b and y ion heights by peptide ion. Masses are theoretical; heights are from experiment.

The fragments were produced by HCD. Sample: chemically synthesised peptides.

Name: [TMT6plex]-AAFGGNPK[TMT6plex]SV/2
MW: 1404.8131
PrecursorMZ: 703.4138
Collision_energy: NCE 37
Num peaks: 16
301.207 73 b1
372.244 70 b2
519.313 36 b3
562.376 4 y3
576.334 19 b4
601.358 49 b8++
633.356 20 b5
644.874 28 b9++
659.429 100 y4
747.399 72 b6
773.472 10 y5
830.493 14 y6
844.451 3 b7
887.515 36 y7
1034.583 25 y8
1105.620 26 y9

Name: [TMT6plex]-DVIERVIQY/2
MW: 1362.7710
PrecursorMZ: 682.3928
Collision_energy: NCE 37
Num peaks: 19
182.081 10 y1
310.140 13 y2
345.197 79 b1
421.750 78 b5++
423.224 3 y3
444.266 58 b2
471.285 27 b6++
527.827 33 b7++
557.350 100 b3
591.856 45 b8++
678.393 36 y5
686.392 53 b4
807.436 15 y6
842.493 4 b5
920.520 23 y7
941.562 4 b6
1019.588 67 y8
1054.646 5 b7
1182.704 1 b8

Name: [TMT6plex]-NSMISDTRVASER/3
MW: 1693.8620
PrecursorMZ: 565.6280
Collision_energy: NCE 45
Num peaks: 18
175.119 63 y1
304.162 4 y2
344.213 19 b1
359.204 6 y6++
391.194 9 y3
409.728 100 y7++
431.245 46 b2
462.231 28 y4
467.241 1 y8++
561.299 34 y5
562.286 41 b3
567.299 1 y10++
567.792 3 b8++
675.370 10 b4
760.882 1 b12++
762.402 4 b5
877.429 11 b6
978.476 2 b7

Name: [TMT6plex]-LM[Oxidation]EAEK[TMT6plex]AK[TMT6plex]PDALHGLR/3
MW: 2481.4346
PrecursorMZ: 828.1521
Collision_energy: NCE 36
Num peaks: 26
175.119 41 y1
288.203 3 y2
343.254 25 b1
345.224 9 y3
482.283 7 y4
490.290 3 b2
595.367 4 y5
618.375 6 y9++
619.332 3 b3
624.357 4 b7++
653.893 4 y10++
666.405 100 y6
781.432 5 y7
802.986 10 b8++
832.522 19 y11++
878.484 41 y8
897.044 6 y12++
909.026 20 b10++
932.562 19 y13++
944.544 4 b11++
997.083 14 y14++
1070.601 5 y15++
1098.127 4 b14++
1154.669 9 b15++
1235.742 6 y9
1306.779 7 y10

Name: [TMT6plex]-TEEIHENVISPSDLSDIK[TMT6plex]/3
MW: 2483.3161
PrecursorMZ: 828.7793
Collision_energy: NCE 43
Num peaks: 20
331.218 4 b1
376.276 34 y1
420.227 68 b5++
460.260 15 b2
484.748 52 b6++
489.360 45 y2
541.769 60 b7++
589.303 100 b3
591.304 12 b8++
604.387 10 y3
691.419 14 y4
702.387 100 b4
804.503 9 y5
839.446 10 b5
919.530 3 y6
968.489 5 b6
1006.562 4 y7
1082.532 5 b7
1103.615 8 y8
1190.647 5 y9

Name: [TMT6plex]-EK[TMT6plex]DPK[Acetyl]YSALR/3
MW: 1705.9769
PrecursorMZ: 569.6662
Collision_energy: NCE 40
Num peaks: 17
175.119 25 y1
288.203 2 y2
358.739 2 b2++
359.213 5 b1
416.252 100 b3++
438.751 1 y7++
446.272 5 y4
549.832 17 b5++
609.336 7 y5
631.363 8 b6++
674.879 12 b7++
710.398 6 b8++
766.940 3 b9++
779.441 2 y6
831.498 4 b3
876.494 71 y7
991.521 1 y8

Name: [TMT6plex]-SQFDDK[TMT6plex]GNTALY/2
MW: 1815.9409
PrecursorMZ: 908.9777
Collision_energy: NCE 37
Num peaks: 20
182.081 3 y1
295.165 4 y2
317.202 30 b1
445.261 37 b2
590.324 13 b6++
592.329 13 b3
618.835 13 b7++
675.856 62 b8++
707.356 79 b4
726.380 64 b9++
761.899 60 b10++
818.441 23 b11++
822.383 100 b5
995.572 31 y7
1110.599 17 y8
1225.626 6 y9
1236.662 3 b7
1372.695 4 y10
1451.753 3 b9
1500.753 3 y11

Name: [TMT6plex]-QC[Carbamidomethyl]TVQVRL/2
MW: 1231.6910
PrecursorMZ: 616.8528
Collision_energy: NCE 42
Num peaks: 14
132.102 7 y1
288.203 16 y2
358.229 55 b1
387.271 8 y3
515.330 14 y4
518.259 41 b2
551.305 20 b7++
614.398 14 y5
619.307 100 b3
715.446 16 y6
718.376 88 b4
846.434 81 b5
875.477 36 y7
945.503 22 b6

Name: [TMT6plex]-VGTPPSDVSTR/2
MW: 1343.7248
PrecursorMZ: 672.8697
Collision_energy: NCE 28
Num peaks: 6
329.239 40 b1
462.267 100 y4
487.308 60 b3
858.432 40 y8
883.472 40 b7
1016.501 20 y10

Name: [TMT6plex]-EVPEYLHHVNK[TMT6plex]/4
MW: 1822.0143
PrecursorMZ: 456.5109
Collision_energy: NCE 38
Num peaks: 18
359.213 78 b1
363.727 32 y4++
376.276 15 y1
432.256 27 y5++
455.921 2 y9+++
458.281 100 b2
488.798 6 y6++
490.319 45 y2
555.334 2 b3
570.330 12 y7++
589.387 42 y3
634.851 7 y8++
683.377 4 y9++
684.377 19 b4
726.446 27 y4
847.440 4 b5
863.505 2 y5
960.524 2 b6

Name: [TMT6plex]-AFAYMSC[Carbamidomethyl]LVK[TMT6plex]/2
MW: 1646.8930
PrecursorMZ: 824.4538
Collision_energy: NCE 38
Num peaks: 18
301.207 88 b1
376.276 100 y1
448.276 75 b2
475.344 38 y2
519.313 80 b3
588.428 20 y3
682.376 59 b4
748.459 17 y4
813.417 28 b5
835.491 34 y5
900.449 17 b6
966.531 19 y6
1060.479 16 b7
1129.595 11 y7
1173.563 11 b8
1200.632 8 y8
1272.632 8 b9
1347.700 7 y9

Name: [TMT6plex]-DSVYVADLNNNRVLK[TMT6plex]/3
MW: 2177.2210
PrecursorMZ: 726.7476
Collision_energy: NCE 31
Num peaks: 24
345.197 18 b1
372.768 2 y4++
376.276 19 y1
429.790 3 y5++
432.229 11 b2
486.811 2 y6++
489.360 17 y2
531.298 16 b3
588.428 13 y3
600.375 100 y8++
657.888 4 y9++
693.407 6 y10++
694.361 18 b4
742.941 6 y11++
793.429 10 b5
795.907 3 b12++
824.473 10 y12++
845.442 2 b13++
864.466 4 b6
874.007 3 y13++
901.984 1 b14++
917.523 9 y14++
979.493 28 b7
1199.742 2 y8

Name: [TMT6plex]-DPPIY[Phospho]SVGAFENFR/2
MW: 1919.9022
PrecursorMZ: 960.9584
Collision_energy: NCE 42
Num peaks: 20
175.119 15 y1
322.187 6 y2
345.197 100 b1
436.230 14 y3
442.250 9 b2
539.303 2 b3
565.273 4 y4
652.387 8 b4
712.341 5 y5
740.337 2 y12++
783.378 4 y6
788.863 1 y13++
840.400 12 y7
895.416 1 b5
939.468 5 y8
982.448 2 b6
1026.500 7 y9
1209.575 1 b9
1269.530 4 y10
1576.720 5 y13